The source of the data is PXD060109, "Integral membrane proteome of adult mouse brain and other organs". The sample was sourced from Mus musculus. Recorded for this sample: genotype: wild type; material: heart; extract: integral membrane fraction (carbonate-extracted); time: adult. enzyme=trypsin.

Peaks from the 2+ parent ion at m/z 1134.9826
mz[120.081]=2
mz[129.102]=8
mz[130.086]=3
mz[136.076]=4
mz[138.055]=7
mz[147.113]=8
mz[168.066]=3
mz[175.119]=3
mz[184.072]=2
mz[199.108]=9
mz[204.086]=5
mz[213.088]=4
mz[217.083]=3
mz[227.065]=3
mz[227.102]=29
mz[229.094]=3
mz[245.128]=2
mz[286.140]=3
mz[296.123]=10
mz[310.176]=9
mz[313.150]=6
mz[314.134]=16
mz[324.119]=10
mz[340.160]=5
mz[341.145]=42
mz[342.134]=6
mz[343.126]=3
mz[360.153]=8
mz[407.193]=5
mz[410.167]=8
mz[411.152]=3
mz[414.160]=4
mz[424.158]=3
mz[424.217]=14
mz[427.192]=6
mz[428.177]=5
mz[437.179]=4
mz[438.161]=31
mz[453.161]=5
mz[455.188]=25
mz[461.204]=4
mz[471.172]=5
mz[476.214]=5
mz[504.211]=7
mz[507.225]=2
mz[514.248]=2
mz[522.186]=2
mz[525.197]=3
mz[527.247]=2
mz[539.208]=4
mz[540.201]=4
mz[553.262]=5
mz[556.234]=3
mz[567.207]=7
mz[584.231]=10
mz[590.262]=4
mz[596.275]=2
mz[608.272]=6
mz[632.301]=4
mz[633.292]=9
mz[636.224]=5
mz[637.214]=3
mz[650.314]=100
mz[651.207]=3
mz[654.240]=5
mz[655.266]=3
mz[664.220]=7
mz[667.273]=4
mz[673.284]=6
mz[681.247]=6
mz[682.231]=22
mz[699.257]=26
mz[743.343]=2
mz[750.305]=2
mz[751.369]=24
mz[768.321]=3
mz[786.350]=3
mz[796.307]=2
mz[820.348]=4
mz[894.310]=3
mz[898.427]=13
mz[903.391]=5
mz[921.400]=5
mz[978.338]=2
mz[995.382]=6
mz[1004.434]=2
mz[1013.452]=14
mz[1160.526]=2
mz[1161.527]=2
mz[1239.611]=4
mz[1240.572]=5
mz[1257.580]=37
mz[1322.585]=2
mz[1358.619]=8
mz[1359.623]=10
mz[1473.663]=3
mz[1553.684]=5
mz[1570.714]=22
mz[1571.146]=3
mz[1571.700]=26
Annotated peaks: [(120.081, "imm(F)"), (129.102, "y1-H2O"), (130.086, "y1-NH3"), (136.076, "imm(Y)"), (147.113, "y1"), (199.108, "internal TP"), (213.088, "internal PD"), (217.083, "a2"), (227.065, "b2-H2O"), (227.102, "internal PE"), (229.094, "internal NN"), (245.128, "internal PF"), (310.176, "y2"), (314.134, "a3"), (324.119, "b3-H2O"), (341.145, "internal PEN"), (342.134, "b3"), (360.153, "internal PFD"), (407.193, "y3-NH3"), (424.217, "y3"), (428.177, "internal NPDT"), (453.161, "b4-H2O"), (455.188, "internal PENN"), (461.204, "internal DTPF"), (471.172, "b4"), (504.211, "internal PENY"), (507.225, "internal PFDF"), (553.262, "y4"), (567.207, "b5-H2O"), (608.272, "internal PFDFT"), (632.301, "y5-H2O"), (633.292, "y5-NH3"), (650.314, "y5"), (667.273, "internal PENNPD"), (673.284, "internal PDTPFD"), (681.247, "b6-H2O"), (682.231, "b6-NH3"), (699.257, "b6"), (751.369, "y6"), (796.307, "b7"), (894.310, "b8-NH3"), (898.427, "y7"), (1004.434, "y17-NH3++"), (1013.452, "y8"), (1160.526, "y9"), (1161.527, "y9 isotope"), (1240.572, "y10-NH3"), (1257.580, "y10"), (1358.619, "y11"), (1359.623, "y11 isotope"), (1473.663, "y12"), (1553.684, "y13-NH3"), (1570.714, "y13")]
Rank 1: [Formyl]-DTPENNPDTPFDFTPENYK 40%; DT[Formyl]PENNPDTPFDFTPENYK 35%